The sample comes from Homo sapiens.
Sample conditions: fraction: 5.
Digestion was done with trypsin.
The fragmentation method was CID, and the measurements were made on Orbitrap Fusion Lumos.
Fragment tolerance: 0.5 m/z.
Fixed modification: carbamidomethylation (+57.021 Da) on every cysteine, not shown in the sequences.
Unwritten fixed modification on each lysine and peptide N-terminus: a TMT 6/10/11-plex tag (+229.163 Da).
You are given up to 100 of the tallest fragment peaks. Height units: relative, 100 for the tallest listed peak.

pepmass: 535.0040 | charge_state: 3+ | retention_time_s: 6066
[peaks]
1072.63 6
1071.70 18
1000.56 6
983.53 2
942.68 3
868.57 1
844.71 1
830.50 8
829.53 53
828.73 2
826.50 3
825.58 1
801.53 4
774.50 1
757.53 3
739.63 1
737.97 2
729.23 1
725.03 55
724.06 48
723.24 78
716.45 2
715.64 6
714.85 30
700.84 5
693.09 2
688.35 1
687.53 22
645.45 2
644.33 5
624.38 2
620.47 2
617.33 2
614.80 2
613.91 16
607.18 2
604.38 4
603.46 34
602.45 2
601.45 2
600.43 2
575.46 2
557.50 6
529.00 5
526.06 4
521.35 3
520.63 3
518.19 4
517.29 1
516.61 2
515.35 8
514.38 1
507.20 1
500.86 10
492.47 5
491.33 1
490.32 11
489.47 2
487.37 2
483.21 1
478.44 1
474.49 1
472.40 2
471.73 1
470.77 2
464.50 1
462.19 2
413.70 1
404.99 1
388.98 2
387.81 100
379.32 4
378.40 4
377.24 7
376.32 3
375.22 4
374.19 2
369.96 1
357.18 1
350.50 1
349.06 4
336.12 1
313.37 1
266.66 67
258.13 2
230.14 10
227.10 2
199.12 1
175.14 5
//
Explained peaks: 175.14 = y1, 266.66 = y2^2+, 387.81 = y4^2+, 1000.56 = y6, 500.86 = y6^2+, 557.50 = y7^2+, 613.91 = y8^2+, 377.24 = b1, 490.32 = b2, 603.46 = b3, 829.53 = b5, 942.68 = b6, 1071.70 = b7, 714.85 = b8^2+, 515.35 = y2-NH3, 757.53 = y4-NH3, 491.33 = b2 isotope, 604.38 = b3 isotope, 830.50 = b5 isotope, 1072.63 = b7 isotope
Sequence: FLLPELEKR
Certainty: 0.99
Modifications: only the fixed ones
Molecular formula: C70[13C]8H129N15[15N]2O18
Monoisotopic mass: 1601.9911 Da
Mass error: -0.6 ppm
Bond coverage: 7 of 8
Order not shown by the fragments: P4-E5